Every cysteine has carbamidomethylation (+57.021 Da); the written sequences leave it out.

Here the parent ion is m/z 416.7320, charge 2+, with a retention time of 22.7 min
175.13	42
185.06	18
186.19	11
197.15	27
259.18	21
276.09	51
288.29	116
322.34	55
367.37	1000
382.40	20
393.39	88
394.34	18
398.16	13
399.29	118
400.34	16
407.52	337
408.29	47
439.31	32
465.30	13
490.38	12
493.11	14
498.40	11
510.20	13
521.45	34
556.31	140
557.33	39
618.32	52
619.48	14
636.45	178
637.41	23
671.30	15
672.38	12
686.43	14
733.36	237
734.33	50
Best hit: VPDGFVAK
Chance of being right: 99%
Molecular formula: C39H61N9O11
Explained intensity: 67%
Measured neutral mass: 831.449 Da
Interpreted peaks: 197.15 b(2); 367.37 y(7)^2; 407.52 prec-18^2; 521.45 y(5); 618.32 y(6)-18; 619.48 y(6)-18 M+1; 636.45 y(6); 637.41 y(6) M+1; 733.36 y(7); 734.33 y(7) M+1

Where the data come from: The analysed material came from Verticillium longisporum. The study compares the secreted proteins (exoproteome) of the vascular plant pathogen Verticillium longisporum grown in different media, including non-plant media, pectin-rich simulated xylem medium and xylem sap extracted from Brassica napus. Pre-grown mycelium was shifted into each medium for four days, and supernatant proteins were analysed by gel-based label-free LC-MS/MS. Sample details: strain: Vl43; material: culture supernatant (exoproteome); medium: simulated xylem medium; time: 4 days in test medium after 4 days pre-culture. The peptides result from digestion with trypsin. Instrument: LTQ Orbitrap Velos, CID. Low-resolution MS/MS; allow 0.5 m/z on fragment masses.